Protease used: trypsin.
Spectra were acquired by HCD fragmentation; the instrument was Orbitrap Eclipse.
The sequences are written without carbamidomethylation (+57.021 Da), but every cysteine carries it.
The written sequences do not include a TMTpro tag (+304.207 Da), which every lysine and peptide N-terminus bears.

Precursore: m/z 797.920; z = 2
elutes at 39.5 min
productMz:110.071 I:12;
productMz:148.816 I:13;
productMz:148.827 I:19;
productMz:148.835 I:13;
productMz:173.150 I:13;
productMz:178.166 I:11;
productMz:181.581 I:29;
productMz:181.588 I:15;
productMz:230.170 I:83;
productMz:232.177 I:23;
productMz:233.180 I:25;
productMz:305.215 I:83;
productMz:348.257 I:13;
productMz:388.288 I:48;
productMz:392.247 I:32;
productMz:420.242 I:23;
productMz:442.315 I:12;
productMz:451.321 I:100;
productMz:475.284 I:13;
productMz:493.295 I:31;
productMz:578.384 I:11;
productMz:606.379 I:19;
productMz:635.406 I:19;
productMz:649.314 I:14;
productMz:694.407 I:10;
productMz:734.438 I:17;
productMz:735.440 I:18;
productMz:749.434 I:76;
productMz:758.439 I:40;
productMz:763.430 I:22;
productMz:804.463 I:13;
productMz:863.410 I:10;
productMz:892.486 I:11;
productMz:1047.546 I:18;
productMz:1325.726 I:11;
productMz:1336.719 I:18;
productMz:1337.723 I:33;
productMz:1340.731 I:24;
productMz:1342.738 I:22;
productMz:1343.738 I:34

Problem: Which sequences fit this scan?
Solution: STIQS(ph)QDK [0.99]

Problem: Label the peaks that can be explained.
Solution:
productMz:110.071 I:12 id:none;
productMz:148.816 I:13 id:none;
productMz:148.827 I:19 id:none;
productMz:148.835 I:13 id:none;
productMz:173.150 I:13 id:none;
productMz:178.166 I:11 id:none;
productMz:181.581 I:29 id:none;
productMz:181.588 I:15 id:none;
productMz:230.170 I:83 id:none;
productMz:232.177 I:23 id:none;
productMz:233.180 I:25 id:none;
productMz:305.215 I:83 id:intact tag;
productMz:348.257 I:13 id:none;
productMz:388.288 I:48 id:none;
productMz:392.247 I:32 id:b1;
productMz:420.242 I:23 id:none;
productMz:442.315 I:12 id:none;
productMz:451.321 I:100 id:y1;
productMz:475.284 I:13 id:b2-H2O;
productMz:493.295 I:31 id:b2;
productMz:578.384 I:11 id:a3;
productMz:606.379 I:19 id:b3;
productMz:635.406 I:19 id:none;
productMz:649.314 I:14 id:none;
productMz:694.407 I:10 id:y3;
productMz:734.438 I:17 id:b4;
productMz:735.440 I:18 id:none;
productMz:749.434 I:76 id:none;
productMz:758.439 I:40 id:none;
productMz:763.430 I:22 id:y4-H3PO4;
productMz:804.463 I:13 id:none;
productMz:863.410 I:10 id:none;
productMz:892.486 I:11 id:none;
productMz:1047.546 I:18 id:none;
productMz:1325.726 I:11 id:none;
productMz:1336.719 I:18 id:none;
productMz:1337.723 I:33 id:none;
productMz:1340.731 I:24 id:none;
productMz:1342.738 I:22 id:none;
productMz:1343.738 I:34 id:none

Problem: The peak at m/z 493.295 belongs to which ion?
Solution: The peak at m/z 493.295 comes from b2, that is, the first 2 residues (ST), charge 1+.